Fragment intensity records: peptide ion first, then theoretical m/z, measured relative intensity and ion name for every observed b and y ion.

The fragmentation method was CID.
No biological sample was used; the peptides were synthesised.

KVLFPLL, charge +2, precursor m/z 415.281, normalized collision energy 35
132.10	19	y1
228.17	1	b2
245.19	3	y2
293.19	21	b5^2+
341.25	26	b3
342.24	45	y3
349.73	21	b6^2+
488.32	49	b4
489.31	44	y4
585.38	12	b5
602.39	3	y5
698.46	100	b6

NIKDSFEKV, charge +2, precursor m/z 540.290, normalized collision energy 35
228.13	19	b2
246.18	26	y2
356.23	6	b3
375.22	6	y3
417.70	6	b7^2+
426.73	47	y7^2+
471.26	28	b4
481.75	32	b8^2+
483.27	23	y8^2+
522.29	45	y4
558.29	4	b5
609.32	34	y5
705.36	13	b6
724.35	49	y6
834.40	87	b7
852.45	100	y7
962.49	11	b8

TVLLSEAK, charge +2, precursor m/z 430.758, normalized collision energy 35
201.12	29	b2
218.15	3	y2
314.21	8	b3
330.70	2	y6^2+
547.31	13	y5
643.37	1	b6
660.39	100	y6

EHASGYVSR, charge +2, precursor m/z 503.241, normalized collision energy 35
175.12	12	y1
262.15	19	y2
267.11	31	b2
338.15	25	b3
361.22	12	y3
425.18	25	b4
438.72	25	y8^2+
482.20	31	b5
524.28	6	y4
581.30	25	y5
668.34	56	y6
739.37	100	y7
831.36	12	b8

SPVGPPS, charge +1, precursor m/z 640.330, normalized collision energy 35
185.09	2	b2
203.10	15	y2
284.16	7	b3
300.16	100	y3
341.18	3	b4
357.18	47	y4
438.23	15	b5
456.25	9	y5
535.29	7	b6
553.30	8	y6

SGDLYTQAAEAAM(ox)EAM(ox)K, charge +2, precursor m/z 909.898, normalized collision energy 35
260.09	3	b3
294.15	11	y2
365.19	15	y3
373.17	10	b4
456.69	3	y8^2+
492.21	3	y9^2+
494.23	34	y4
527.73	7	y10^2+
536.24	36	b5
591.76	3	y11^2+
637.28	20	b6
641.26	67	y5
642.28	51	y12^2+
712.30	80	y6
765.34	33	b7
780.36	18	y14^2+
783.34	100	y7
836.38	54	b8
837.87	64	y15^2+
866.38	7	y16^2+
983.42	79	y9
1036.46	49	b10
1054.45	67	y10
1107.50	36	b11
1178.53	30	b12
1182.51	26	y11
1283.56	48	y12
1325.57	11	b13
1446.62	8	y13
1454.61	8	b14
1525.65	5	b15
1559.71	3	y14
1672.68	2	b16
1674.73	28	y15

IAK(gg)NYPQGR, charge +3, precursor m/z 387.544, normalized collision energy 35
185.13	9	b2
229.13	60	y4^2+
232.14	8	y2
271.16	1	b4^2+
310.66	10	y5^2+
352.69	49	b5^2+
360.20	20	y3
367.68	2	y6^2+
401.22	6	b6^2+
427.27	3	b3
457.25	100	y4
465.25	5	b7^2+
488.75	46	y7^2+
524.27	41	y8^2+
541.31	4	b4
620.32	2	y5
704.37	16	b5

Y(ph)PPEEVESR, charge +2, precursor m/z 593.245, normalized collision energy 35
262.15	11	y2
341.09	15	b2
391.19	13	y3
423.20	57	y7^2+
471.73	49	y8^2+
490.26	12	y4
567.19	14	b4
619.30	24	y5
696.23	8	b5
748.35	8	y6
795.30	11	b6
845.40	100	y7
924.34	10	b7
1011.37	1	b8

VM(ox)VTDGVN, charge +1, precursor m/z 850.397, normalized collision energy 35
447.23	4	b4
505.23	4	y5
562.25	14	b5
604.29	9	y6
619.28	12	b6
718.34	100	b7
751.33	2	y7

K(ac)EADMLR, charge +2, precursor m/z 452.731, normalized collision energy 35
175.12	5	y1
288.20	6	y2
300.16	23	b2
371.19	10	b3
419.24	15	y3
486.22	8	b4
534.27	17	y4
605.31	100	y5
617.26	2	b5
730.34	3	b6
734.35	13	y6